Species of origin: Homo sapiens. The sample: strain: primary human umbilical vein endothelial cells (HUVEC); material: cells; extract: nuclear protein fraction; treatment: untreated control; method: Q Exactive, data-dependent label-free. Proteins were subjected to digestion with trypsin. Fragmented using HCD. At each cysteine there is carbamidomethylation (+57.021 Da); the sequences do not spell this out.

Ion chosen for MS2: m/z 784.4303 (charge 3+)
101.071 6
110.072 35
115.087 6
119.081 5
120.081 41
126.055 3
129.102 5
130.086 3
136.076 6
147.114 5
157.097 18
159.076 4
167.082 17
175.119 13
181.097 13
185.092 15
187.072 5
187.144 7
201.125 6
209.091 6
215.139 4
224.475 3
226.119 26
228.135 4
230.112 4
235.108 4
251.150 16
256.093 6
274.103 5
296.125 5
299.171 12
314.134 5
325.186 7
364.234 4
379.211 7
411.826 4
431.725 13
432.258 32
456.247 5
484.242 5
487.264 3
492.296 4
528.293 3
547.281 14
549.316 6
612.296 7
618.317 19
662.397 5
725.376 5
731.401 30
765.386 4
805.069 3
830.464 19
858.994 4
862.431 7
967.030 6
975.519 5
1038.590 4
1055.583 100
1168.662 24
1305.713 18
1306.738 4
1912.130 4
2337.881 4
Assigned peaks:
y10	1055.583
imm(H)	110.072
y4	432.258
y7	731.401
int PQ	226.119
y11	1168.662
y6	618.317
y8	830.464
int PS-CO	157.097
y12	1305.713
int PS-H2O	167.082
int LH	251.150
int PS	185.092
y5	547.281
y1	175.119
a2	181.097
int GLQ	299.171
int PSEGLQ	612.296
int PQV	325.186
int QLH	379.211
imm(Q)	101.071
b2	209.091
int SEG-H2O	256.093
y18^2+	967.030
int EG	187.072
int PSE-H2O	296.125
int SEG	274.103
int PSE	314.134
int LHL	364.234
y16^2+	858.994
int EG-CO	159.076
int QV	228.135
y10^2+	528.293
Peptide matches:
#1 [Gln->pyro-Glu]-QPIPSEGLQLHLPQVLADAVSR: 0.99
Elemental formula: C105H171N29O32
Monoisotopic mass: 2350.2645 Da
Share of listed intensity explained: 73%
Bonds covered: 12 of 21
Protein's organism: Homo sapiens
Stretches of unproven order: Q1-P2, I3-P4, S5-E6, G7-L10, P13-Q14, A19-S21